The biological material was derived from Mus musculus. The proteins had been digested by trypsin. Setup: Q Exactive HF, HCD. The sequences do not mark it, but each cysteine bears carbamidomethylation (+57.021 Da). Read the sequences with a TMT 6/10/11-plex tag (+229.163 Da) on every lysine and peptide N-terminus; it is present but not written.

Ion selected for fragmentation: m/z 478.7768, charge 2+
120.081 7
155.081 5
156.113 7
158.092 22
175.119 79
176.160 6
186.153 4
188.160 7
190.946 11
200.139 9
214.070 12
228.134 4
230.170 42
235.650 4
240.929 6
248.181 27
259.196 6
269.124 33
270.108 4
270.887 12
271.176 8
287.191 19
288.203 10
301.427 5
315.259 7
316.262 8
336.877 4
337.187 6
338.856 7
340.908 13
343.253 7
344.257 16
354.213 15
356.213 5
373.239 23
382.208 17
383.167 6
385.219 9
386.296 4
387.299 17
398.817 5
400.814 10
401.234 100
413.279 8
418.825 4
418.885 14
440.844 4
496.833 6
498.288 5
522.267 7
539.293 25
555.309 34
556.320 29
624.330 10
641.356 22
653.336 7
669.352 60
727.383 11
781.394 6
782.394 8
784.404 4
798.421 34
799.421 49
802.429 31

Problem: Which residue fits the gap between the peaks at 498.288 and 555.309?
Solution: Difference 57.021, in line with glycine (G) (residue mass 57.021).

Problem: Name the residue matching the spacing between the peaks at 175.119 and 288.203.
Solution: Taking the difference yields 113.084, in agreement with leucine or isoleucine (L/I), residue mass 113.084.

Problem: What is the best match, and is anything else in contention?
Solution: GNPGNIR 0.99

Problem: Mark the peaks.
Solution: {"internal-PG": 155.081, "y1-NH3": 158.092, "y1": 175.119, "internal-NI-CO": 200.139, "internal-NI": 228.134, "cleaved tag": 230.170, "a1": 259.196, "internal-NPG": 269.124, "y2-NH3": 271.176, "b1": 287.191, "y2": 288.203, "a2": 373.239, "internal-PGNI": 382.208, "internal-NPGN": 383.167, "y3-NH3": 385.219, "b2": 401.234, "b3": 498.288, "y5-NH3": 539.293, "b4": 555.309, "y5": 556.320, "a5": 641.356, "y6-NH3": 653.336, "b5": 669.352}

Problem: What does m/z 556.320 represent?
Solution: m/z 556.320: y5, the last 5 residues (PGNIR), charge 1+.